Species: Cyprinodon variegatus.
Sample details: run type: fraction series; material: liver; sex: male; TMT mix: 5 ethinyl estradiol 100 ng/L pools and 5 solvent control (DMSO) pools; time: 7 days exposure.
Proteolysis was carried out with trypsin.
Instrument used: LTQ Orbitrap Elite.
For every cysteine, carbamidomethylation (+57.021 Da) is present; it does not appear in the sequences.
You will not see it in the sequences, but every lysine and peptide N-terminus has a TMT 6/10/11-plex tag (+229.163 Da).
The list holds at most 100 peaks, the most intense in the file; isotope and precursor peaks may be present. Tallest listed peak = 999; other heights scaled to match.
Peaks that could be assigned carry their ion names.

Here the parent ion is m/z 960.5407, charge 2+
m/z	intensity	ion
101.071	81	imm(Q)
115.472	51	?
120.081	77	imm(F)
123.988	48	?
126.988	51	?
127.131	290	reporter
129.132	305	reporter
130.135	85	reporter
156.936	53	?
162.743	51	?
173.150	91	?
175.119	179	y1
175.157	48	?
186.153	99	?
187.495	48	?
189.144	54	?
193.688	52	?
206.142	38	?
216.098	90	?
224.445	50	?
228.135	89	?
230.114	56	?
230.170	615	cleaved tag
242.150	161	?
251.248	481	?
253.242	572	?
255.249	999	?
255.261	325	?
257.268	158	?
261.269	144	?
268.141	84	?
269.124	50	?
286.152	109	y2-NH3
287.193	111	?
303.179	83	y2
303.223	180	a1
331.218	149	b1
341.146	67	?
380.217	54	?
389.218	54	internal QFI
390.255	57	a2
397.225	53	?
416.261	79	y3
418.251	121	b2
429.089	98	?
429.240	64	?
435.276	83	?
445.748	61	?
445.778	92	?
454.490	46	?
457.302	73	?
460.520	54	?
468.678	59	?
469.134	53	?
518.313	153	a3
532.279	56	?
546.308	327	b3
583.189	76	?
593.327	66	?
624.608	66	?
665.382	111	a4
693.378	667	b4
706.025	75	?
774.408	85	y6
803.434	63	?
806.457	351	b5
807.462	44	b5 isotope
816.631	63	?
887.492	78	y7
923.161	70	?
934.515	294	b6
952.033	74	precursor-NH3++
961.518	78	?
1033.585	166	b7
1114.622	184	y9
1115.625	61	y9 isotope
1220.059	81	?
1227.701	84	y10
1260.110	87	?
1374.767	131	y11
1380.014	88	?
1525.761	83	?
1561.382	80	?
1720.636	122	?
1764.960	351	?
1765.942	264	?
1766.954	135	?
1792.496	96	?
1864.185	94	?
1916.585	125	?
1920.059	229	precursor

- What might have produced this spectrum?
  * TSQFIQVIQTELQR - 0.99

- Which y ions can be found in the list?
  y1, y2, y3, y6, y7, y9, y10 and y11.

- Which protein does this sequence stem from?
  phosphoethanolamine N-methyltransferase (A0A3Q2E2D2), residues 433 to 446 (shared; other genes: 1).